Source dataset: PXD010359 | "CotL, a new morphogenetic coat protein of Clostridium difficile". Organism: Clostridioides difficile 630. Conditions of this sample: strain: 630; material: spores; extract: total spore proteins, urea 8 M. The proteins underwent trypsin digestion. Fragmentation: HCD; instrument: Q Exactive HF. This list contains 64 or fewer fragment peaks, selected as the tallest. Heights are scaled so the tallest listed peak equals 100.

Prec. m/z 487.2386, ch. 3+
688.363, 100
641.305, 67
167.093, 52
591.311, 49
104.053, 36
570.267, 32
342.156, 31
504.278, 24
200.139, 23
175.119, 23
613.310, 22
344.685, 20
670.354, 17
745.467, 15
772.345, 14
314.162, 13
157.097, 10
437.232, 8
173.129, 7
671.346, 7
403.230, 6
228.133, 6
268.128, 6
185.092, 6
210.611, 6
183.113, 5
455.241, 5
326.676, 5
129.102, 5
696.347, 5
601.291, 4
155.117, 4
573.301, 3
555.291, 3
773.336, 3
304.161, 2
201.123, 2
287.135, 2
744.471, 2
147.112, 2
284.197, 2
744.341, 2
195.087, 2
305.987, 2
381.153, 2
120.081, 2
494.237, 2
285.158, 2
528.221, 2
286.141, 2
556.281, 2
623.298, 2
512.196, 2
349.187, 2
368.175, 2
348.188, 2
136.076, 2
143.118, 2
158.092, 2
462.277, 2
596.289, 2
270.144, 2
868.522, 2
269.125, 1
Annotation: 175.119 [y1 +R], 304.161 [y2 +E], 403.230 [y3 +V], 504.278 [y4 +T], 591.311 [y5 +S], 688.363 [y6 +P], 344.685 [y6^2+], 195.087 [b1 +[+57.0215]-H], 342.156 [b2 +F], 455.241 [b3 +L], 570.267 [b4 +D], 641.305 [b5 +A], 772.345 [b6 +M], 158.092 [y1-17], 287.135 [y2-17], 573.301 [y5-18], 670.354 [y6-18], 494.237 [y9-18^2+], 437.232 [b3-18], 623.298 [b5-18], 167.093 [a1], 314.162 [a2], 613.310 [a5], 157.097 [int(PS-28)], 173.129 [int(TV-28)], 183.113 [int(TV-18)], 185.092 [int(PS)], 201.123 [int(TV)], 268.128 [int(PST-18)], 286.141 [int(PST)], 104.053 [imm(M)], 120.081 [imm(F)]
Sequences that fit: {"[+57.0215]-HFLDAMPSTVER": "50%", "H[+57.0215]FLDAMPSTVER": "40%"}
From protein: Pyruvate:ferredoxin oxidoreductase (pfo, Q183B6)
Species: Clostridioides difficile